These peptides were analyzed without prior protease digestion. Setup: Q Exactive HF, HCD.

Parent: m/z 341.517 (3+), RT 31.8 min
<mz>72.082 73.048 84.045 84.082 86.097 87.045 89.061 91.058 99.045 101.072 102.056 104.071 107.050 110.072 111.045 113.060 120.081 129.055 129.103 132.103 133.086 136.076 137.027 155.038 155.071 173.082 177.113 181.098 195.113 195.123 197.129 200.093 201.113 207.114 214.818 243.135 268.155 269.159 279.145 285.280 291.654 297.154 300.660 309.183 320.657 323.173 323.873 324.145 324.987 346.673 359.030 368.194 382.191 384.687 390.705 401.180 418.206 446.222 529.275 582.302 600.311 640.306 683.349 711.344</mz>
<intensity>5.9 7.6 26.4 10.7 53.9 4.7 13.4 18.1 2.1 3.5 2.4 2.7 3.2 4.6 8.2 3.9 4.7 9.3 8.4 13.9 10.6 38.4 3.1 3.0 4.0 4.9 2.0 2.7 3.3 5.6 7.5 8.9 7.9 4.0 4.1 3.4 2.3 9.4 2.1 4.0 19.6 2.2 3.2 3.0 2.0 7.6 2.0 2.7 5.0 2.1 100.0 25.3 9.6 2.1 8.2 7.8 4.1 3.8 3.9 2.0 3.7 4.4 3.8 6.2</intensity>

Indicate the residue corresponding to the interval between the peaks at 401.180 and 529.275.
It works out to 128.095, which fits lysine (K) (residue mass 128.095).

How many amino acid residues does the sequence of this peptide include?
Peptide length = 8 residues.

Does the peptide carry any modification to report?
Modifications to report: none.

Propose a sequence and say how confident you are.
1. REDKAYQL | 0.98

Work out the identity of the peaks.
86.097 (imm L/I); 136.076 (imm Y); 84.045 (imm E-H2O); 291.654 (b5-H2O 2+); 132.103 (y1); 84.082 (imm K-NH3); 382.191 (b6 2+); 401.180 (b3); 529.275 (b4); 446.222 (b7 2+); 600.311 (b5); 101.072 (imm Q); 243.135 (y2-NH3); 300.660 (b5 2+); 102.056 (imm E); 582.302 (b5-H2O)

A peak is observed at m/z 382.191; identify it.
The ion b6 2+ gives the peak at m/z 382.191; it corresponds to the first 6 residues (REDKAY), charge 2+.

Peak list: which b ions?
b3, b4, b5, b6 and b7.

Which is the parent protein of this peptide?
Afadin (AFDN, P55196), residues 1280 to 1287.